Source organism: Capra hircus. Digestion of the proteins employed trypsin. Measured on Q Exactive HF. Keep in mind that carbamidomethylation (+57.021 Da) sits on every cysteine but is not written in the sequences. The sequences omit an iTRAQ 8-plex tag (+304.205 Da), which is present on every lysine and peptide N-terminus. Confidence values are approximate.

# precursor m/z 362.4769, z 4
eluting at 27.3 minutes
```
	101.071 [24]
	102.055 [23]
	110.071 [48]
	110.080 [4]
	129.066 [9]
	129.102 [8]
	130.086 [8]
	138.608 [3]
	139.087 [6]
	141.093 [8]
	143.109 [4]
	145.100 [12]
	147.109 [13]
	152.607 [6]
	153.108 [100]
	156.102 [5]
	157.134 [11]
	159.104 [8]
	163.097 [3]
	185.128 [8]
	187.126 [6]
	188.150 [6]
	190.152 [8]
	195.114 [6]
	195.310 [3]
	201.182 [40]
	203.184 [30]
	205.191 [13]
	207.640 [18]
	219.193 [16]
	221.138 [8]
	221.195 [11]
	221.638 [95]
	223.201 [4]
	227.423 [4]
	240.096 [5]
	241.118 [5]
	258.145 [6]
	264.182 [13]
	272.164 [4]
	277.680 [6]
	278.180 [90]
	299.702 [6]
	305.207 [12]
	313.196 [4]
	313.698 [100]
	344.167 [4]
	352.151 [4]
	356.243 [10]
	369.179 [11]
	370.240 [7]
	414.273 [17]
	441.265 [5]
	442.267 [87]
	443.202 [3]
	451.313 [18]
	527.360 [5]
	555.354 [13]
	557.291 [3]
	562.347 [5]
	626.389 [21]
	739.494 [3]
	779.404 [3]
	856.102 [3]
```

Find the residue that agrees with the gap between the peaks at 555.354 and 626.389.
Difference 71.035, in line with alanine (A) (residue mass 71.037).

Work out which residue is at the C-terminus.
K = lysine.

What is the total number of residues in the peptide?
Length: 7 residues.

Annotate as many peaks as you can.
451.313 y1, 442.267 b1, 221.638 b1++, 555.354 b2, 278.180 b2++, 626.389 b3, 313.698 b3++, 370.240 b4++, 562.347 y2-NH3, 414.273 a1, 527.360 a2, 157.134 int. LA-CO, 185.128 int. LA, 101.071 immonium Q, 102.055 immonium E, 110.071 immonium H

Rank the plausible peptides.
HLAIEQK
Certainty: 0.85

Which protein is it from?
Pyruvate dehydrogenase phosphatase regulatory subunit, mitochondrial (PDPR, A0A452EW56), residues 93 to 99.

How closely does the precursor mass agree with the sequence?
The theoretical value, m/z 362.4777, yields a relative error of -2.1 ppm.

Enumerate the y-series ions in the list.
y1.